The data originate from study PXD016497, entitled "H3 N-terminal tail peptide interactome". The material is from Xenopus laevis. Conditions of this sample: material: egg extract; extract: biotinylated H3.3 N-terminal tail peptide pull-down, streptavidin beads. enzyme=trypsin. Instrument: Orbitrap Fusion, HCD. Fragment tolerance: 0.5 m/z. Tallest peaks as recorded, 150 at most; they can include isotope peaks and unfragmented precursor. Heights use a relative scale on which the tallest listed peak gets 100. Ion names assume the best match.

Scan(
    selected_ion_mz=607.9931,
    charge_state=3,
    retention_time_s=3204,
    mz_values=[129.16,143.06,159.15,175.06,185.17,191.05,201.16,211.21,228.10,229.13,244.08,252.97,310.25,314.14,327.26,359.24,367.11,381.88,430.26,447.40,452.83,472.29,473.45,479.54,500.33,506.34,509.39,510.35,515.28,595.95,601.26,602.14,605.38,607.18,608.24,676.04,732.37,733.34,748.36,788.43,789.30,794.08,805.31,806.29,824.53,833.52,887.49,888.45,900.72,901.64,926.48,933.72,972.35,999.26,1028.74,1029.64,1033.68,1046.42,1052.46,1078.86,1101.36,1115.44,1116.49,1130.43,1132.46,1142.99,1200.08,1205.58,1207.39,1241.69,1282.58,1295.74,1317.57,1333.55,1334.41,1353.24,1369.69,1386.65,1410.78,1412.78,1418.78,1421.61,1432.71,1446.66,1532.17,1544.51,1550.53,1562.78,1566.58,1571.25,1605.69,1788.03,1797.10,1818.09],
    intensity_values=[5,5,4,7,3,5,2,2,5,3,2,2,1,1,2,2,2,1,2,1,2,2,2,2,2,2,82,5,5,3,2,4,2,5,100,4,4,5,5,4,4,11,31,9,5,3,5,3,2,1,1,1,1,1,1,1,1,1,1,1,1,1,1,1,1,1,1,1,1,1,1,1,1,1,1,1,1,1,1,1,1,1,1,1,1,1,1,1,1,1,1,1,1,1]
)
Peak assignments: 175.06: y1 | 359.24: y3 | 472.29: y4 | 601.26: y5 | 748.36: y6 | 509.39: y8 2+ | 430.26: y10 3+ | 805.31: b7 | 676.04: b11 2+ | 732.37: b12 2+ | 824.53: b14 2+ | 228.10: y2-H2O | 887.49: y7-NH3 | 201.16: b2-H2O | 191.05: a2 | 806.29: b7 13C | 888.45: y7-NH3 13C
Proposed sequence: SMSVERDIRFELLAR, almost certain
Modifications: none
Calculated mass: 1820.9567 Da
Precursor mass error: +0.4 ppm
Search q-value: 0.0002
Measured neutral mass: 1820.957 Da